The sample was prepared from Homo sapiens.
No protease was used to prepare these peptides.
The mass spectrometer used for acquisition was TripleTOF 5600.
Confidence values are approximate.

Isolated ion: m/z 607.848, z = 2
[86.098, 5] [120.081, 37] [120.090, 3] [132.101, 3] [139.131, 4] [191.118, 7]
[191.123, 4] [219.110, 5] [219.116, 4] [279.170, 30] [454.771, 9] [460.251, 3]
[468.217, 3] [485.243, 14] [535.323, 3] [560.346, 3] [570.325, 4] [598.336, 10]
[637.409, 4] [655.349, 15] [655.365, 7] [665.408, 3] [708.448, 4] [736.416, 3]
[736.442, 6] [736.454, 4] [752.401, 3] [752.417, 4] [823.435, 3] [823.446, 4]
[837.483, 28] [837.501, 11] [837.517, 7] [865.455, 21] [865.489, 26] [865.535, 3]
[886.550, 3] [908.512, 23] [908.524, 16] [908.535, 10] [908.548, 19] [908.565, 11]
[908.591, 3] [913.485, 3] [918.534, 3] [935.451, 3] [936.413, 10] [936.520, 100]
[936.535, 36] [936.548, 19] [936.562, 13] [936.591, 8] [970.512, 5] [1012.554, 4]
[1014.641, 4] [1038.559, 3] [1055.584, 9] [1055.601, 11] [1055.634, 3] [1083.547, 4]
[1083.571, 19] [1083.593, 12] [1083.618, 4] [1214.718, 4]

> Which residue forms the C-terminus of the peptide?
Residue: leucine or isoleucine (L/I).

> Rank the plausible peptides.
AEQRIGPLAFL (99%)

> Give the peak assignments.
132.10 = y1, 279.17 = y2, 560.35 = y5, 886.55 = y8, 485.24 = b4, 598.34 = b5, 655.35 = b6, 752.40 = b7, 865.49 = b8, 936.52 = b9, 1083.59 = b10, 468.22 = b4-17, 460.25 = b9-17^2+, 908.54 = a9, 1055.60 = a10, 86.10 = immonium L/I, 120.08 = immonium F